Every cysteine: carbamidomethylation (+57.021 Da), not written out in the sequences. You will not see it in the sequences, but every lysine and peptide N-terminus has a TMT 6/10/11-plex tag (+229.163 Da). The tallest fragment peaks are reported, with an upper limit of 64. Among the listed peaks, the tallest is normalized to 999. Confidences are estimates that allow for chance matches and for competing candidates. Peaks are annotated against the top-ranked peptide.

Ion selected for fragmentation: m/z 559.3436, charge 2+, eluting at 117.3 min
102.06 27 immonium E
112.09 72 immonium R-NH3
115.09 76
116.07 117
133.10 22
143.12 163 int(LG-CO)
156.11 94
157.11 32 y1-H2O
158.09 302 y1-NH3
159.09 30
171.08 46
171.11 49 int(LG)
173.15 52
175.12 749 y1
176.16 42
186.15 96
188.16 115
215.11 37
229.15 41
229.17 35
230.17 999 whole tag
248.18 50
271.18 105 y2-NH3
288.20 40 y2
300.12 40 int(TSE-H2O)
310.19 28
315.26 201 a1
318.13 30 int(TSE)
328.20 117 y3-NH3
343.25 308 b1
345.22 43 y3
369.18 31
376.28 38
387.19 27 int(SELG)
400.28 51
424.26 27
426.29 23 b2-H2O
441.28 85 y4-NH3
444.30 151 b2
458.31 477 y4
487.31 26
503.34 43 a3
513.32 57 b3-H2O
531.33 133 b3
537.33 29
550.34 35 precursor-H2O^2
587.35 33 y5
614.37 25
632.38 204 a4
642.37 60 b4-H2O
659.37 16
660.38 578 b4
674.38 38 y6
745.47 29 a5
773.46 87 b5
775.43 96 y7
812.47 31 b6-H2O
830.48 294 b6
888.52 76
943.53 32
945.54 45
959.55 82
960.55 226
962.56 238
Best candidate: LTSELGIR
Estimated probability: 99%
Monoisotopic mass: 1116.6706 Da
Precursor error: +1.9 ppm
Share of listed intensity explained: 76%
Backbone bonds with an ion: 7 of 7
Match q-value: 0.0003
Observed mass: 1116.673 Da
Order taken from the database: none

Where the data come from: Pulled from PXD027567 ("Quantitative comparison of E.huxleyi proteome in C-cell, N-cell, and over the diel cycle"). Sample from Emiliania huxleyi. The proteins were cleaved with trypsin. For these measurements the instrument was Q Exactive HF and fragmentation was done by HCD.